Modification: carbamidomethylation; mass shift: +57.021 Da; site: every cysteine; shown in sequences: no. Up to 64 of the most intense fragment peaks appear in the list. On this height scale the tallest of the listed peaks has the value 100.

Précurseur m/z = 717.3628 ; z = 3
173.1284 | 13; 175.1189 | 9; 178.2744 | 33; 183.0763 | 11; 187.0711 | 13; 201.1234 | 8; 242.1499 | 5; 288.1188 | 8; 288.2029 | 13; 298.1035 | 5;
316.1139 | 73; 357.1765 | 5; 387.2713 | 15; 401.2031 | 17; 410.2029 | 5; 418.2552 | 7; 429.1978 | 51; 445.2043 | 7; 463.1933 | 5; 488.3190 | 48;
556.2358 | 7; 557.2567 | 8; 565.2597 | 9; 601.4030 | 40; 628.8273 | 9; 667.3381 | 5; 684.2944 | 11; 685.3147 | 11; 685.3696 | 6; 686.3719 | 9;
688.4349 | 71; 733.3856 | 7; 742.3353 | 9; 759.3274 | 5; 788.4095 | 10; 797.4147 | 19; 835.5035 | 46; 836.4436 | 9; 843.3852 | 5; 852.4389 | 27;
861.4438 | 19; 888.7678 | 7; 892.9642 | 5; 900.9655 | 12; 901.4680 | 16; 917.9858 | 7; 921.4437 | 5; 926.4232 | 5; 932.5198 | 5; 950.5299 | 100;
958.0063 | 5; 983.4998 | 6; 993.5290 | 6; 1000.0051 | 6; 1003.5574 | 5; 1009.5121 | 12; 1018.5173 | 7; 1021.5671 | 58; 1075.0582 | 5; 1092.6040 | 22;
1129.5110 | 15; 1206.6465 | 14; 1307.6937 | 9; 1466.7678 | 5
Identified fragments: 175.1189 [y1 +R], 288.2029 [y2 +L], 387.2713 [y3 +V], 488.3190 [y4 +T], 601.4030 [y5 +L], 688.4349 [y6 +S], 835.5035 [y7 +F], 418.2552 [y7++], 950.5299 [y8 +D], 1021.5671 [y9 +A], 1092.6040 [y10 +A], 1206.6465 [y11 +N], 1307.6937 [y12 +T], 733.3856 [y14++ +GT], 797.4147 [y15++ +Q], 861.4438 [y16++ +Q], 917.9858 [y17++ +L], 316.1139 [b3 +[Acetyl]-SAD], 429.1978 [b4 +L], 557.2567 [b5 +Q], 685.3147 [b6 +Q], 742.3353 [b7 +G], 843.3852 [b8 +T], 1129.5110 [b11 +TNA], 932.5198 [y8-H2O], 1003.5574 [y9-H2O], 788.4095 [y15-H2O++], 852.4389 [y16-H2O++], 183.0763 [b2-H2O], 298.1035 [b3-H2O], 926.4232 [b9-H2O], 288.1188 [a3], 401.2031 [a4], 173.1284 [int(SL-CO)], 187.0711 [int(AD)], 201.1234 [int(SL)], 242.1499 [int(LQ)], 357.1765 [int(DLQ)]
Possible identities:
  [Acetyl]-SADLQQGTTNAADFSLTVLR 99%
Calculated monoisotopic mass: 2149.0651 Da
Precursor error: +0.7 ppm
Explained intensity: 79%
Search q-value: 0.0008
Species: Saccharomyces cerevisiae
Measured neutral mass: 2149.067 Da
Order taken from the database: S1-D3

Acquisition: Taxon: Saccharomyces cerevisiae. Experimental condition: material: purified proteins (cohesin, Tof1-Csm3, Chl1); treatment: with Mrc1; extract: size exclusion chromatography crosslink enrichment; fraction: SEC fraction 7. For digestion, trypsin was used. What were the spectra measured on? Orbitrap Fusion Lumos.